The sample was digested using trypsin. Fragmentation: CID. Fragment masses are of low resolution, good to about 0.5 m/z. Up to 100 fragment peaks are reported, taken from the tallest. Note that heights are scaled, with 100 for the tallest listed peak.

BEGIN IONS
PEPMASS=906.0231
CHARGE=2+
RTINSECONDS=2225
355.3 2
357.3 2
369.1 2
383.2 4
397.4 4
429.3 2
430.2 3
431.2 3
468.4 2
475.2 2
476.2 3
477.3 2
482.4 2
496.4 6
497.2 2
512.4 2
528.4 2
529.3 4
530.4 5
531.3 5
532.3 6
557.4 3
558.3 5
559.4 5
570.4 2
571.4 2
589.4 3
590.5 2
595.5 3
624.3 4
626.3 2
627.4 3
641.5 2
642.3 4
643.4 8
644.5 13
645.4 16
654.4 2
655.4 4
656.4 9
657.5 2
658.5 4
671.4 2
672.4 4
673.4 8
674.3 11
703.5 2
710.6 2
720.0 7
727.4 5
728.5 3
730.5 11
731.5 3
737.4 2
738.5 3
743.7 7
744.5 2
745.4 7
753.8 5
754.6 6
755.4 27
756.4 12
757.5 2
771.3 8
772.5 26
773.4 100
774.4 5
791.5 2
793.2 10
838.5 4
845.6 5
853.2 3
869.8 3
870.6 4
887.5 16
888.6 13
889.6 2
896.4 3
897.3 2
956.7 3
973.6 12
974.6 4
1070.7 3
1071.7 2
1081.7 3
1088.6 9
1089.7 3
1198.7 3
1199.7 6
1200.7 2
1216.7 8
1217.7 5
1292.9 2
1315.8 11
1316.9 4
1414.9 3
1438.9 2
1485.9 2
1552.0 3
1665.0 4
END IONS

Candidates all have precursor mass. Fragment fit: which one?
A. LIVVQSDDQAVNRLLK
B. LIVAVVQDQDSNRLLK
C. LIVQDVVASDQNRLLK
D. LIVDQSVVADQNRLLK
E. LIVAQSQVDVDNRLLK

Best fit: B
How many b and y ions does each candidate match? 12 for A, 22 for B, 12 for C, 13 for D and 13 for E.

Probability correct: 99%
Fragment matches: 355.3 = y3-18; 397.4 = b4; 468.4 = a5; 496.4 = b5; 497.2 = b5 isotope; 512.4 = y4-17; 529.3 = y4; 595.5 = b6; 643.4 = y5; 730.5 = y6; 731.5 = y6 isotope; 793.2 = y14^2+; 838.5 = b8; 845.6 = y7; 956.7 = y8-17; 973.6 = y8; 974.6 = y8 isotope; 1070.7 = y9-18; 1081.7 = b10; 1088.6 = y9; 1089.7 = y9 isotope; 1198.7 = y10-18; 1199.7 = y10-17; 1200.7 = y10-17 isotope; 1216.7 = y10; 1217.7 = y10 isotope; 1315.8 = y11; 1316.9 = y11 isotope; 1414.9 = y12; 1438.9 = b13; 1485.9 = y13; 1552.0 = b14; 1665.0 = b15